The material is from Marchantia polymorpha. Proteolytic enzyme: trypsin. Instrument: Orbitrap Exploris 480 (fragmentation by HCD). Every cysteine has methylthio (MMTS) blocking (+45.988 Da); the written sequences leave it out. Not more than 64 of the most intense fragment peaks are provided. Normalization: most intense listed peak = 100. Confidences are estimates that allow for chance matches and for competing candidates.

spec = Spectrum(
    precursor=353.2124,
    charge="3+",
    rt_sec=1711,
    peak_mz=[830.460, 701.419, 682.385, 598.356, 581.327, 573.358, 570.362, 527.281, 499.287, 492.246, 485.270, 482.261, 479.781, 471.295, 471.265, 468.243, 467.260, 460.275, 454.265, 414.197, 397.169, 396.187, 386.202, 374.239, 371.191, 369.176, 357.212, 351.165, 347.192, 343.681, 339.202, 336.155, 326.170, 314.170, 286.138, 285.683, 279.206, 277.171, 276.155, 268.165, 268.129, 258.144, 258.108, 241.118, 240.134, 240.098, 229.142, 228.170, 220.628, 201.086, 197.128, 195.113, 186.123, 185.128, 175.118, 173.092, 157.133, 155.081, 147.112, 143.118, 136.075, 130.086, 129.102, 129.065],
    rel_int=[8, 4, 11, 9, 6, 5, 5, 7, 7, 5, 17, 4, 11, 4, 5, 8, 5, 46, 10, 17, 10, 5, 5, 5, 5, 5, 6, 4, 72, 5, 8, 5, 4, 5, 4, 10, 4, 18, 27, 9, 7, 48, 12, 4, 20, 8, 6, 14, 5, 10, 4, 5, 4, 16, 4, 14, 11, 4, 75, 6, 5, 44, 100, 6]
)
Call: VKEQILAEK
ID confidence: secure
Modified residues: none | Elemental formula: C47H84N12O15 | Error: -2.4 ppm | Intensity explained: 73% | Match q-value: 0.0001 | Protein: SEC7 domain-containing protein (AXG93_2446s1170, A0A176W8N8) | Position in protein: 1514-1522 | Protein's organism: Marchantia polymorpha | Neutral mass: 1056.615 Da | Residues the ladder does not order: none
Peaks accounted for: 129.102 -> y1-H2O | 130.086 -> y1-NH3 | 147.112 -> y1 | 157.133 -> int. LA-CO | 173.092 -> int. AE-CO | 185.128 -> int. LA | 201.086 -> int. AE | 228.170 -> b2 | 240.098 -> int. EQ-H2O | 258.108 -> int. EQ | 258.144 -> y2-H2O | 276.155 -> y2 | 314.170 -> int. LAE | 339.202 -> b3-H2O | 347.192 -> y3 | 357.212 -> b3 | 371.191 -> int. EQI | 386.202 -> int. KEQ | 460.275 -> y4 | 467.260 -> b4-H2O | 468.243 -> b4-NH3 | 471.265 -> y8-NH3^2+ | 479.781 -> y8^2+ | 485.270 -> b4 | 499.287 -> int. KEQI | 570.362 -> a5 | 573.358 -> y5 | 581.327 -> b5-NH3 | 598.356 -> b5 | 701.419 -> y6 | 830.460 -> y7